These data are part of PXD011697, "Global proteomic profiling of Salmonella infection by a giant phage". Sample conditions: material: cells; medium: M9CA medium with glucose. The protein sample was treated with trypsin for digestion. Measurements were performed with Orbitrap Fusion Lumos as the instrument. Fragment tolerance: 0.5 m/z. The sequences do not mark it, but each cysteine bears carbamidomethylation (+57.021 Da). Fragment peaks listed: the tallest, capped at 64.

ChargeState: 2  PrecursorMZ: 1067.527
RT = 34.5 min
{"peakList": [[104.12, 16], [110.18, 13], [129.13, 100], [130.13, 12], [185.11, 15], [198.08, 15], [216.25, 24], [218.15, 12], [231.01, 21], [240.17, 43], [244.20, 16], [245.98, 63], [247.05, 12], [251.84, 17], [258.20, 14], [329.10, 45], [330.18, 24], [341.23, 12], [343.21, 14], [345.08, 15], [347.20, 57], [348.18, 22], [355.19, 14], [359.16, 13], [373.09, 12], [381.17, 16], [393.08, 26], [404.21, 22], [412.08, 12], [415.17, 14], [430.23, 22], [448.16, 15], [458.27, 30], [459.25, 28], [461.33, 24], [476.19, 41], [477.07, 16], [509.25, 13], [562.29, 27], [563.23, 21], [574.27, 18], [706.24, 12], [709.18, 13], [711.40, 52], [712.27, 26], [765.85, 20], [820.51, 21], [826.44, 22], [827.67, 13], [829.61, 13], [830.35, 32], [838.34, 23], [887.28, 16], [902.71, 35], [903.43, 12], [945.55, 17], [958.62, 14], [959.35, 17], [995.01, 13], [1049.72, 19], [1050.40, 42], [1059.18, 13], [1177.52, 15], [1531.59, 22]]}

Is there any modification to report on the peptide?
No modifications to list.

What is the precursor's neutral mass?
Mass (neutral) 2133.039 Da, computed as (m/z − 1.00728) × 2.

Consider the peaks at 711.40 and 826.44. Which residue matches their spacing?
Observed difference: 115.04. Matching residue: aspartate (D). Residue mass: 115.03.

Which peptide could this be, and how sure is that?
MNTEKPSVAHNVDHNEIAK (0.99)

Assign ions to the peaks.
Imm-H (110.18), y1-H2O (129.13), y2 or a2 (218.15), b2 (245.98), b3-H2O (329.10), b3 (347.20), a4 (448.16), b4-H2O (458.27), b4 (476.19), b4 M+1 (477.07), y5 (574.27), y6 (711.40), y6 M+1 (712.27), y14++ (765.85), y7 (826.44), y15++ (830.35), b16++ (902.71), b9 (958.62)

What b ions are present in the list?
b2, b3, b4, b9 and b16.